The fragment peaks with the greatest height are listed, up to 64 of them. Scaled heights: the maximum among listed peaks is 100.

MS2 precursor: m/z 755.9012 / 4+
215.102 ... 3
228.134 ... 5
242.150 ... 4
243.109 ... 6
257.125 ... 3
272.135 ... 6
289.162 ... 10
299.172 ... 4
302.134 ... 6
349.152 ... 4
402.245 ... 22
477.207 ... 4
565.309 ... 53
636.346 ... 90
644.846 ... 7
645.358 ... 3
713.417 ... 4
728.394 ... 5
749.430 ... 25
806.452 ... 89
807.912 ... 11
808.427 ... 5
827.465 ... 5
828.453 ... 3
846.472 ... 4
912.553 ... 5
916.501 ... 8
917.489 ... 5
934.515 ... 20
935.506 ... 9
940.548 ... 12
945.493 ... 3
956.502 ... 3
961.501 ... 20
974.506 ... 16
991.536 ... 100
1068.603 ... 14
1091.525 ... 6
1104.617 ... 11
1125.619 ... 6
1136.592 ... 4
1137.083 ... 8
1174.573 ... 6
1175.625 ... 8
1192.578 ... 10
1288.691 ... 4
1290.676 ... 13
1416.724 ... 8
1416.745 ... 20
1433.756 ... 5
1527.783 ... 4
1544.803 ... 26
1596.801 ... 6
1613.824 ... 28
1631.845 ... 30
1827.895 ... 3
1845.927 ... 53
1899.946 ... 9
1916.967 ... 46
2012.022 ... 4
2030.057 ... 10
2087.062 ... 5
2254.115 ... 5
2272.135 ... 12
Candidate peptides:
* NLKKEDVIQGYQQSVDALGQGLAYINR (secure)
Modified residues: none
Formula: C132H214N38O43
Calculated monoisotopic mass: 3019.5727 Da
Mass error: +1.0 ppm
Share of listed intensity explained: 87%
Backbone bonds with an ion: 21 of 26
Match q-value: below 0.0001
Protein match: DUF676 domain-containing protein (SMACR_07853, A0A8S8ZFI6)
Position in protein: 247-273
Taxon: Sordaria macrospora
Observed mass: 3019.576 Da
What each peak is: DV internal at 215.102 | b2 at 228.134 | IQ internal at 242.150 | GQG internal at 243.109 | QQ internal at 257.125 | y2-NH3 at 272.135 | y2 at 289.162 | IQG internal at 299.172 | SVD internal at 302.134 | QGY internal at 349.152 | y3 at 402.245 | QGYQ internal at 477.207 | y4 at 565.309 | y5 at 636.346 | b11(2+) at 644.846 | b6 at 728.394 | y6 at 749.430 | y7 at 806.452 | b14-NH3(2+) at 807.912 | b7 at 827.465 | a8 at 912.553 | y8-NH3 at 917.489 | y8 at 934.515 | b8 at 940.548 | y9-NH3 at 974.506 | y9 at 991.536 | b9 at 1068.603 | y10 at 1104.617 | b10 at 1125.619 | b21(2+) at 1136.592 | b11 at 1288.691 | y12 at 1290.676 | b12 at 1416.745 | b13-NH3 at 1527.783 | b13 at 1544.803 | b14-H2O at 1613.824 | b14 at 1631.845 | b16 at 1845.927 | b17-NH3 at 1899.946 | b17 at 1916.967 | b18-H2O at 2012.022 | b18 at 2030.057 | b19 at 2087.062 | b21 at 2272.135

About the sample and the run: Source species: Sordaria macrospora. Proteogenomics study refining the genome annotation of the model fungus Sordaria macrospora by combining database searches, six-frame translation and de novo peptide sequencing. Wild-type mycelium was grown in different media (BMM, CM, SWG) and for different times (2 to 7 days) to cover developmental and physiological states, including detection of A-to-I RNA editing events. The sample: strain: R19027 (wild type); genotype: wild type; genome: PRJNA391581; material: mycelium; time: 7 days; medium: BMM liquid medium; method: trypsin digestion, pH 8. The proteins had been digested by trypsin.